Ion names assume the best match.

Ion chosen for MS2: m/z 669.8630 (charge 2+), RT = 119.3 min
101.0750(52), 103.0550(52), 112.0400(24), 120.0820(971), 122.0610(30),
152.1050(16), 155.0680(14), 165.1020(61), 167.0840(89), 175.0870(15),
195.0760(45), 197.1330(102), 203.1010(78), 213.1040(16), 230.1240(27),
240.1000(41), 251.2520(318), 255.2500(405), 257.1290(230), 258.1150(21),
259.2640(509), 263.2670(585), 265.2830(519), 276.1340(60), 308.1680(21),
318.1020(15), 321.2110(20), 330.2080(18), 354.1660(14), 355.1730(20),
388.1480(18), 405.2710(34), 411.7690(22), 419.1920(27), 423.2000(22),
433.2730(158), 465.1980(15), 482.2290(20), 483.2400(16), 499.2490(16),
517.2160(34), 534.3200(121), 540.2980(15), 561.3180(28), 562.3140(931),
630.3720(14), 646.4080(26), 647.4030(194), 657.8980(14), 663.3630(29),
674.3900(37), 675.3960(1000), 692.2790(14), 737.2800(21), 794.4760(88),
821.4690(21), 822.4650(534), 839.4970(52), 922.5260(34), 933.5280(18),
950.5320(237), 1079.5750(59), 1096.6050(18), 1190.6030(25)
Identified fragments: b1 (433.2730) | b2 (562.3140) | b3 (675.3960) | b4 (822.4650) | b5 (950.5320) | b6 (1079.5750) | y4-18 (499.2490) | b7-17 (1190.6030) | a1 (405.2710) | a2 (534.3200) | a3 (647.4030) | a4 (794.4760) | a5 (922.5260) | FQ internal (276.1340) | immonium F (120.0820)
Call: [+304.2071]-QEIFQEQL 95%
Modified residues: a TMTpro tag on the N-terminus | Chemical formula: C54[13C]7H96N12[15N]2O19 | Error: -2.8 ppm | Organism: Cricetulus griseus | Observed mass: 1337.711 Da | Specificity: one end was not made by the enzyme | Order not fixed by the main ion series: Q7-L8

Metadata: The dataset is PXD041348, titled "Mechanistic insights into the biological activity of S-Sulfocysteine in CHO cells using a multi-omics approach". Sampled organism(s): Cricetulus griseus. Recorded for this sample: run type: fraction series; strain: CHO-K1 GS; material: cells; extract: tryptic peptides, high pH reversed-phase fraction; fraction: fraction 1. The peptides result from digestion with trypsin. The peptides were measured on timsTOF Pro.